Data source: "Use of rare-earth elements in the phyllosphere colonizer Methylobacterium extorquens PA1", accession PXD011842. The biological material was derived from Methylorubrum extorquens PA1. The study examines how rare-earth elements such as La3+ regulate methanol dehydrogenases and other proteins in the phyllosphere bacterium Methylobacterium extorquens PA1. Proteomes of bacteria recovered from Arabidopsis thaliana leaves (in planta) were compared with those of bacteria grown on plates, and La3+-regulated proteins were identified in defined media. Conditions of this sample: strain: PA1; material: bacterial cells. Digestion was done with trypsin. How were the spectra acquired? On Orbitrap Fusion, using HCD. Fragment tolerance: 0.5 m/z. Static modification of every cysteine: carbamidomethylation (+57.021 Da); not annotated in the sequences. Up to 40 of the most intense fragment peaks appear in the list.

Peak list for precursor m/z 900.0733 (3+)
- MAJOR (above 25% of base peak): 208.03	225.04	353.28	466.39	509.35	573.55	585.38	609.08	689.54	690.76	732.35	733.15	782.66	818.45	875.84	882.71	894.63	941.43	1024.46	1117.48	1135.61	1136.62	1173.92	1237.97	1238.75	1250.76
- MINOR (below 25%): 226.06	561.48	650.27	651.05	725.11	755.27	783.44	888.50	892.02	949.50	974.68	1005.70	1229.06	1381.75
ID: SHKIGEVHEGAATMDWMEQEQER 0.99
Modified residues: none | Molecular formula: C112H172N34O40S2 | Calculated monoisotopic mass: 2697.1911 Da | Precursor mass error: +2.6 ppm | Matched intensity: 56% | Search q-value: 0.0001 | Source protein: Elongation factor G (fusA, A9W4P8) | Protein positions: 37-59 | Organism: Methylorubrum extorquens | Observed mass: 2697.198 Da | Residues the ladder does not order: S1-H2, G5-V7, G10-A11, E20-R23
Peak identities: 353.28 is b3; 466.39 is b4; 509.35 is b9^2; 561.48 is y4; 573.55 is b11^2; 609.08 is b12^2; 650.27 is y16^3 or b13-H2O^2; 689.54 is y5; 725.11 is b14^2; 782.66 is b15^2; 818.45 is y6; 875.84 is b16^2; 888.50 is b8; 949.50 is y7; 974.68 is y16^2; 1005.70 is b18^2; 1135.61 is y8; 1136.62 is y8 isotope; 1173.92 is y20^2; 1237.97 is y21^2; 1250.76 is y9; 1381.75 is y10